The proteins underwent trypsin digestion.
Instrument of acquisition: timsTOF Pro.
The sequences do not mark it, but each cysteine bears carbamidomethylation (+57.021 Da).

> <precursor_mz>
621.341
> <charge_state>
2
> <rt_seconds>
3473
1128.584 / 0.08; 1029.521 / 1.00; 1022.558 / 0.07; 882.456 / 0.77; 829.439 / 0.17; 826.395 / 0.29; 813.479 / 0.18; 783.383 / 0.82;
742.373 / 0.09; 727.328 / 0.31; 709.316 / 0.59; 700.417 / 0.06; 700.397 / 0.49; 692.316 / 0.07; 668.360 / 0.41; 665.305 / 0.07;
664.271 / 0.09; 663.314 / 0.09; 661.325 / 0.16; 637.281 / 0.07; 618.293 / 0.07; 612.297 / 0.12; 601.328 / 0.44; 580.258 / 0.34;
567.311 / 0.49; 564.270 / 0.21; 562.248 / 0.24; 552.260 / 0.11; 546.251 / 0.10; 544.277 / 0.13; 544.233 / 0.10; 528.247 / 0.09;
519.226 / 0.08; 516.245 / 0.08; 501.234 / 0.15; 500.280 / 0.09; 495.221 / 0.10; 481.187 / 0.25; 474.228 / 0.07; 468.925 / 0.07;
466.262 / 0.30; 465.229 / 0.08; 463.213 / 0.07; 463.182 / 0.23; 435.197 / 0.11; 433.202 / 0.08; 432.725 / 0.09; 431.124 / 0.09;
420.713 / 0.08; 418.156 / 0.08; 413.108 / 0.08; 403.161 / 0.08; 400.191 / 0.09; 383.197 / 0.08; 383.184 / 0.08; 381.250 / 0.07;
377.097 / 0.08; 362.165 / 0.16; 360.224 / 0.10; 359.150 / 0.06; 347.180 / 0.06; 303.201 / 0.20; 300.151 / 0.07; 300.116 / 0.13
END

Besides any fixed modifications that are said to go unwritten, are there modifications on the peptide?
No modification to report.

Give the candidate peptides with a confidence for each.
IVFVDTTYVGK
Confidence in the match: 99%

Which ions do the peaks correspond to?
[(1029.521, "y9"), (783.383, "y7"), (882.456, "y8"), (567.311, "y5"), (668.360, "y6"), (466.262, "y4"), (481.187, "DTTY internal"), (303.201, "y3"), (360.224, "b3"), (432.725, "y8-H2O++"), (1128.584, "y10"), (383.197, "y7-H2O++"), (465.229, "TTYV internal"), (463.213, "FVDT internal")]

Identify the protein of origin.
protein-glutamine gamma-glutamyltransferase (LOC113066051, A0A6P6MBV7, Carassius auratus), residues 454 to 464.

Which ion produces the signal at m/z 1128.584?
Ion y10 is the peak at m/z 1128.584: the last 10 residues (VFVDTTYVGK), charge 1+.

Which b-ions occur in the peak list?
b3.